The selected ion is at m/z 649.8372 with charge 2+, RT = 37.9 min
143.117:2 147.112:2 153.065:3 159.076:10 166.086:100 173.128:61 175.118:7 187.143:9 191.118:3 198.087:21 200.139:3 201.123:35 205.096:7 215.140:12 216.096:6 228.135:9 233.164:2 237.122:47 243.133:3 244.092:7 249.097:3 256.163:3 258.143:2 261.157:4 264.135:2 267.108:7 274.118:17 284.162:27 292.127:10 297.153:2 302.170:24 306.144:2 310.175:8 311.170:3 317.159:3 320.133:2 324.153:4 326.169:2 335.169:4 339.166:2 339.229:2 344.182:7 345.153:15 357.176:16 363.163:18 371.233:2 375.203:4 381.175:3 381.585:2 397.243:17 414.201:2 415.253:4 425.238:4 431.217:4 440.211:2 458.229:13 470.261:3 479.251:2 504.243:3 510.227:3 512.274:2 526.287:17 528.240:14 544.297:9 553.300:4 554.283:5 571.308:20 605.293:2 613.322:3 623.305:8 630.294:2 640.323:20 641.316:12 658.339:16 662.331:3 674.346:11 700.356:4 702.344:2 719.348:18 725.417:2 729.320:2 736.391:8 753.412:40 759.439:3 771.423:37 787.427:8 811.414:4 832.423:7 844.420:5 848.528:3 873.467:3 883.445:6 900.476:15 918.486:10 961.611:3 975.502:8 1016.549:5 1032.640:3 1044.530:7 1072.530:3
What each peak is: internal SA = 159.076, y1 = 166.086, a2 = 173.128, internal LT-CO = 187.143, internal GSA-H2O = 198.087, internal NL-CO = 200.139, b2 = 201.123, internal FG = 205.096, internal LT = 215.140, internal GSA = 216.096, internal NL = 228.135, internal LF-CO = 233.164, y2 = 237.122, internal LE = 243.133, internal EN = 244.092, internal LF = 261.157, internal FGS-H2O = 274.118, b3-H2O = 284.162, internal FGS = 292.127, b3 = 302.170, y3-H2O = 306.144, y3 = 324.153, internal TLE-H2O = 326.169, internal LEN-H2O = 339.166, internal TLE = 344.182, internal LEN = 357.176, y4-H2O = 363.163, internal NLF = 375.203, y4 = 381.175, b4-H2O = 397.243, b4 = 415.253, internal LENL = 470.261, internal ENLF = 504.243, y5-H2O = 510.227, b5-H2O = 526.287, y5 = 528.240, b5 = 544.297, b6-H2O = 640.323, precursor-NH3++ = 641.316, b6 = 658.339, b7-H2O = 753.412, b7 = 771.423, b8-H2O = 900.476, b8 = 918.486, b9 = 975.502, b10-H2O = 1044.530
Best hit: SLTLENLFGSAF
Confidence: high
PTMs: none | Theoretical neutral mass: 1297.6554 Da | Precursor mass error: +3.4 ppm | Intensity explained: 74% | Bond coverage: 10 of 11 | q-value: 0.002 | Observed mass: 1297.660 Da

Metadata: The sample under study is from Arabidopsis thaliana. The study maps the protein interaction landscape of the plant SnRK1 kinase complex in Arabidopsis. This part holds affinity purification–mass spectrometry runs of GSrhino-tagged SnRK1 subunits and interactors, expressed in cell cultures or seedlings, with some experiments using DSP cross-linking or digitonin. GSrhino tag affinity purification on IgG magnetic beads from total protein extracts (some with DSP cross-linking or digitonin, or TAP), on-bead or in-solution Trypsin/Lys-C digestion, label-free LC-MS/MS on LTQ Orbitrap Velos or Q Exactive. The peptides come from proteins digested with trypsin.